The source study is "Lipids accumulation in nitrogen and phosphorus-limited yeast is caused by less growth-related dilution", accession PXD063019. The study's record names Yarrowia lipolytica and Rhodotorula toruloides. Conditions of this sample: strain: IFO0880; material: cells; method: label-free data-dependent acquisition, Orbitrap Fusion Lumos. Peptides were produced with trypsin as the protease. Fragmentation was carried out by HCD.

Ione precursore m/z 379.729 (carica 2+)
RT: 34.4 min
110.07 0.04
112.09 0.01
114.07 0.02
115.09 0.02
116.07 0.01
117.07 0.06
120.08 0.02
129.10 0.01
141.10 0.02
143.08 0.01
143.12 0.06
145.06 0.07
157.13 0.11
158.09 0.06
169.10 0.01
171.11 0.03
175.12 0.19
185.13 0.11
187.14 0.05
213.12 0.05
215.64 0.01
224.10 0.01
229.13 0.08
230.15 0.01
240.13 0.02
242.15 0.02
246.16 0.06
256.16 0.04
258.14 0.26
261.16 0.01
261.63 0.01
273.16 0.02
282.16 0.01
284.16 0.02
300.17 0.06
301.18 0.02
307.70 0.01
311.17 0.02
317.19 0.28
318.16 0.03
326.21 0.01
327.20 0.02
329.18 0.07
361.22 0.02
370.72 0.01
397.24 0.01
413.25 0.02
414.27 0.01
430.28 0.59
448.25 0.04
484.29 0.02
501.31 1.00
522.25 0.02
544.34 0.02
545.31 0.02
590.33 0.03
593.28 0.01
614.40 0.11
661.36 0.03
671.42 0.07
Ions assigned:
ion	m/z
y1	175.12
y2	246.16
y3	317.19
y4	430.28
y4^2	215.64
y5	501.31
y6	614.40
y6^2	307.70
y7	671.42
b2	145.06
b3	258.14
b4	329.18
y1-NH3	158.09
y2-NH3	229.13
y3-NH3	300.17
y4-NH3	413.25
y5-NH3	484.29
b3-H2O	240.13
b4-H2O	311.17
a2	117.07
a3	230.15
a4	301.18
prec-H2O^2	370.72
int(AA-CO)	115.09
int(AA)	143.08
int(GL-CO)	143.12
int(LA-CO)	157.13
int(GL)	171.11
int(LA)	185.13
int(GLA)	242.15
int(ALA)	256.16
Imm-R-NH3	112.09
Possible peptides:
* SGLALAAR, probability 0.99
Mods: none
Elemental formula: C32H59N11O10
Bonds covered: 7 of 7
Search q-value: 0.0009
Protein's organism: Rhodotorula toruloides
Observed mass: 757.443 Da
Residues the ladder does not order: none